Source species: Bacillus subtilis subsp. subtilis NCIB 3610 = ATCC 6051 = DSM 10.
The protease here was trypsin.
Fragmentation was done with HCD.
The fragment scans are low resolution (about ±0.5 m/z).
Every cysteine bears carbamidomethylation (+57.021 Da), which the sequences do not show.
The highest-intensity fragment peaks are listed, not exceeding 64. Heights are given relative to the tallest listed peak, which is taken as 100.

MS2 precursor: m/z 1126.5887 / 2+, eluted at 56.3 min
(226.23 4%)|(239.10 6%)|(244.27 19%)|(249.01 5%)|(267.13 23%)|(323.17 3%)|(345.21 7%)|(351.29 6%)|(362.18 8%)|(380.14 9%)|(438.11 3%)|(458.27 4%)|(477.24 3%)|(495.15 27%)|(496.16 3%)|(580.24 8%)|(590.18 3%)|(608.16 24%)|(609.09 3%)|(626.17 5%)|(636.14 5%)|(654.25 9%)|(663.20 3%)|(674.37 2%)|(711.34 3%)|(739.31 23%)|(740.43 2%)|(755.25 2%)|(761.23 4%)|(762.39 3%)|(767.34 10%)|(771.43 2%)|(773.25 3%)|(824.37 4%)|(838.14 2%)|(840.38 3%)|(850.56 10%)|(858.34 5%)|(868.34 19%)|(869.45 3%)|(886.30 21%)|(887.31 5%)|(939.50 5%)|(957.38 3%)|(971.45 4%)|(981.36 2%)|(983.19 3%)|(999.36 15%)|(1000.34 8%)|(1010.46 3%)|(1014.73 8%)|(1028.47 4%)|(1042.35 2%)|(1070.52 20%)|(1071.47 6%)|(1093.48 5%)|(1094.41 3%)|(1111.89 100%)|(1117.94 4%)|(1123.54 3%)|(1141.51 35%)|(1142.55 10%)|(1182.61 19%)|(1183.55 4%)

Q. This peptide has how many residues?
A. The peptide has 21 residues.

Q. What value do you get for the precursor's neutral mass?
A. That works out to 2251.163 Da: (m/z − 1.00728) × 2.

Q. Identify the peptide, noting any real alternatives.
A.
1) HEIDIMFLAAPPGVSSELTPK - secure

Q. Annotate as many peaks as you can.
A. 239.10 [a2] | 244.27 [y2] | 249.01 [b2-H2O] | 267.13 [b2] | 345.21 [y3] | 362.18 [b3-H2O] | 380.14 [b3] | 458.27 [y4] | 477.24 [b4-H2O] | 495.15 [b4] | 496.16 [b4 isotope] | 580.24 [a5] | 590.18 [b5-H2O] | 608.16 [b5] | 609.09 [b5 isotope] | 674.37 [y6] | 711.34 [a6] | 739.31 [b6] | 740.43 [b6 isotope] | 761.23 [y7] | 858.34 [a7] | 868.34 [b7-H2O] | 869.45 [b7-H2O isotope] | 886.30 [b7] | 887.31 [b7 isotope] | 971.45 [a8] | 999.36 [b8] | 1000.34 [b8 isotope] | 1070.52 [b9] | 1071.47 [b9 isotope] | 1093.48 [y11-H2O] | 1094.41 [y11-H2O isotope] | 1123.54 [b10-H2O] | 1141.51 [b10] | 1142.55 [b10 isotope] | 1182.61 [y12] | 1183.55 [y12 isotope]

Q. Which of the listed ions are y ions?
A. y2, y3, y4, y6, y7 and y12.

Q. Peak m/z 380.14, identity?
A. The ion observed at m/z 380.14 is b3. It represents the first 3 residues (HEI), charge 1+.